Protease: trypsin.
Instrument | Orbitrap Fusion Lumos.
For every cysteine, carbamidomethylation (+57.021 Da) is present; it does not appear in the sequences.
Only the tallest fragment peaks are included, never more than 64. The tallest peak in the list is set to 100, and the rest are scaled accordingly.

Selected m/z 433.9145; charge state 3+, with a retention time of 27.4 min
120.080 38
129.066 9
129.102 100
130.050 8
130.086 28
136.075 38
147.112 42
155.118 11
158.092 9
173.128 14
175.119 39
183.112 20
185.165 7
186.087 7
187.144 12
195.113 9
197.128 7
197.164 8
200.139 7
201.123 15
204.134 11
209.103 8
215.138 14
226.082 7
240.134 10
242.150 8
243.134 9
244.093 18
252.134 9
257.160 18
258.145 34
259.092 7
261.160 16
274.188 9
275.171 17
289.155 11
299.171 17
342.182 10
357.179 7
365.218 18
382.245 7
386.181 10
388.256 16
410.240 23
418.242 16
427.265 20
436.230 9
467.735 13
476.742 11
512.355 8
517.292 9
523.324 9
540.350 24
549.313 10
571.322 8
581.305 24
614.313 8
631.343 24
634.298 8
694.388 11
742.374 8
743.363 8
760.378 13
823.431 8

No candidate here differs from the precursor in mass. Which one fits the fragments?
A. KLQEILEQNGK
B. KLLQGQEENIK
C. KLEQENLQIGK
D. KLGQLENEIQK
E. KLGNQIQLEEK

Chosen: D (KLGQLENEIQK). Matched b and y ions: 2 for A, 3 for B, 3 for C, 8 for D and 1 for E.

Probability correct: 99%
Fragment assignments: y1-H2O 129.102, y1-NH3 130.086, y1 147.112, y2-H2O 257.160, y2-NH3 258.145, y2 275.171, internal LGQ 299.171, internal LEN 357.179, y3 388.256, b4-NH3 410.240, b4 427.265, a5 512.355, y4 517.292, b5-NH3 523.324, b5 540.350, y5-NH3 614.313, y5 631.343, y6-H2O 742.374, y6-NH3 743.363, y6 760.378